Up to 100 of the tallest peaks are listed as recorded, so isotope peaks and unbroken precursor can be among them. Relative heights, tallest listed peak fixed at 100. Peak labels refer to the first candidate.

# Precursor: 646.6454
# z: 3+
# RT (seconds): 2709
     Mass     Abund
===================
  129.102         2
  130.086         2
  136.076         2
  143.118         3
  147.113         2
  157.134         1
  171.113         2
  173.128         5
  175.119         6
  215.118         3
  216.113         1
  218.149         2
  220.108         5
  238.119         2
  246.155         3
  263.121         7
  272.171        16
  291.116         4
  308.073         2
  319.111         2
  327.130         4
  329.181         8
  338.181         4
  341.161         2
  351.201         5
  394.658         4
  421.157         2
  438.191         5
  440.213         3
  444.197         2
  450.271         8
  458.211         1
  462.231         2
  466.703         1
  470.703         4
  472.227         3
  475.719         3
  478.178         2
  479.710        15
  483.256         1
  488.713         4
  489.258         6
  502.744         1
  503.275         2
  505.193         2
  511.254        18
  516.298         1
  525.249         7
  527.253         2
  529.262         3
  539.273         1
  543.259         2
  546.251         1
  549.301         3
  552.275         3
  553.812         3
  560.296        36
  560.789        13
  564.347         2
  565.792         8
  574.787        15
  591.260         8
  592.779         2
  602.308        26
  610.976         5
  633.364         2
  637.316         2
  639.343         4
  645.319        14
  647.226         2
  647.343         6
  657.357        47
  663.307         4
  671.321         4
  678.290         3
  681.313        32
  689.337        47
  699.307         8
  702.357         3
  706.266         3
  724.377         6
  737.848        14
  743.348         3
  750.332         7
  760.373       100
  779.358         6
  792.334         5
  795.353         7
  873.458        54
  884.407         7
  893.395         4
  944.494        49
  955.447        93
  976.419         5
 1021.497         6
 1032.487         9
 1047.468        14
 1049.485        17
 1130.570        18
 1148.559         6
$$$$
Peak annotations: no assignments
ID: unidentified

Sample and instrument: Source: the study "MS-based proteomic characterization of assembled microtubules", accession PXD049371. The biological source of the sample is Bos taurus. Experimental condition: material: purified brain tubulin; treatment: none (purified tubulin). Protease: trypsin. Measurements were performed with Q Exactive HF as the instrument.